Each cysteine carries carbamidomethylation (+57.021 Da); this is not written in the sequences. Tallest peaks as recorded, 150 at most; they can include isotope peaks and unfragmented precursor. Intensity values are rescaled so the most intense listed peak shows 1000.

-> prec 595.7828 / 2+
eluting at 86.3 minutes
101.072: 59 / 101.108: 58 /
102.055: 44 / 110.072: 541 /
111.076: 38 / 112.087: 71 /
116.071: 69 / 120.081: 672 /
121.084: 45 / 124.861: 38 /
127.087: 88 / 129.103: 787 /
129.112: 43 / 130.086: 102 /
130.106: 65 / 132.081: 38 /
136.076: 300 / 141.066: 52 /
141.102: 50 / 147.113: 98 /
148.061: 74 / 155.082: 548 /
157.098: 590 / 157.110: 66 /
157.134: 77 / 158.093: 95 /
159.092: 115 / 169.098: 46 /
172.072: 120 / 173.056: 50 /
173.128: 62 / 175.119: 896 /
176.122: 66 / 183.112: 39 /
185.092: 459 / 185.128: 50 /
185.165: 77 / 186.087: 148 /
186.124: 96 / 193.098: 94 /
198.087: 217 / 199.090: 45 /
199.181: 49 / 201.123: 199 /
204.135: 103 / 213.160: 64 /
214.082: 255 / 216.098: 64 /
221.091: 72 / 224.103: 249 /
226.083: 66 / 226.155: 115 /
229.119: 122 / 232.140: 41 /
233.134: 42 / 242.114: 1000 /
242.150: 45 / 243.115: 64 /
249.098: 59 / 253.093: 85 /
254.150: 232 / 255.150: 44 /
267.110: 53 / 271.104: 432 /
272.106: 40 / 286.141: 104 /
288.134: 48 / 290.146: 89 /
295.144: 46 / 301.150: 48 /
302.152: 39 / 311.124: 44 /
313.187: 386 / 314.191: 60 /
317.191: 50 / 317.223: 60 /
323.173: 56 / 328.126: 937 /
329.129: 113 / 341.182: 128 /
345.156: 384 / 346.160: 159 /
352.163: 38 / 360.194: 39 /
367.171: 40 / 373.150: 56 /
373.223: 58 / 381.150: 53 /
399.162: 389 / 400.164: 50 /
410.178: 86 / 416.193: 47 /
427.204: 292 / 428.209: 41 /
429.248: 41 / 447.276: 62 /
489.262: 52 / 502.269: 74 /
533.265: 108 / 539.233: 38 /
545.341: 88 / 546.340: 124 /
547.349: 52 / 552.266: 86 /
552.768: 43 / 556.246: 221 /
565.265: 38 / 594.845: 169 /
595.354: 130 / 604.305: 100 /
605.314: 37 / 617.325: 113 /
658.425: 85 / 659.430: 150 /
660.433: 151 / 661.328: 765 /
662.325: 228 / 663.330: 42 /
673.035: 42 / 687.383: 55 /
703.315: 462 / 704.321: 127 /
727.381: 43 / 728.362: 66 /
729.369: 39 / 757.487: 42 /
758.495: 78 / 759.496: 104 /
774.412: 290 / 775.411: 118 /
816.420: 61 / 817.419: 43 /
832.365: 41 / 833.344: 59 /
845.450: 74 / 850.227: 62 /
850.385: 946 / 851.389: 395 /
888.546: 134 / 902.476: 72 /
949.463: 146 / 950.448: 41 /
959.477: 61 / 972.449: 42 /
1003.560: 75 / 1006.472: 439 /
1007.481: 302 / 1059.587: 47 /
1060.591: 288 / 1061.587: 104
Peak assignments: 175.119 -> y1 | 290.146 -> y2 | 427.204 -> y3 | 556.246 -> y4 | 703.315 -> y5 | 352.163 -> y5^2 | 850.385 -> y6 | 949.463 -> y7 | 1006.472 -> y8 | 552.266 -> y9^2 | 185.092 -> b2 | 242.114 -> b3 | 341.182 -> b4 | 157.110 -> y1-H2O | 158.093 -> y1-NH3 | 410.178 -> y3-NH3 | 832.365 -> y6-H2O | 224.103 -> b3-H2O | 323.173 -> b4-H2O | 157.098 -> a2 | 313.187 -> a4 | 254.150 -> int. PGV | 102.055 -> E immonium | 110.072 -> H immonium | 112.087 -> R-NH3 immonium | 120.081 -> F immonium | 129.112 -> R immonium | 111.076 -> H immonium M+1 | 121.084 -> F immonium M+1 | 176.122 -> y1 M+1 | 243.115 -> b3 M+1 | 314.191 -> a4 M+1 | 428.209 -> y3 M+1 | 552.768 -> y9^2 M+1 | 704.321 -> y5 M+1 | 851.389 -> y6 M+1 | 1007.481 -> y8 M+1
Plausible peptides:
1. SPGVFFEHDR (99%)
Mods: none
Elemental formula: C54H75N15O16
Bond coverage: 9 of 9
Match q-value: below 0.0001
From protein: DNA-directed RNA polymerase subunit beta (rpoB, Q7WRD9)
Organism: Bordetella bronchiseptica
Order not shown by the fragments: none

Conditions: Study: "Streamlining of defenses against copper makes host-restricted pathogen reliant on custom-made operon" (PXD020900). This sample is of Bordetella bronchiseptica origin. Sample conditions: material: cells; medium: Stainer-Scholte medium. The sample was digested using trypsin. Tandem mass spectra were obtained on Q Exactive.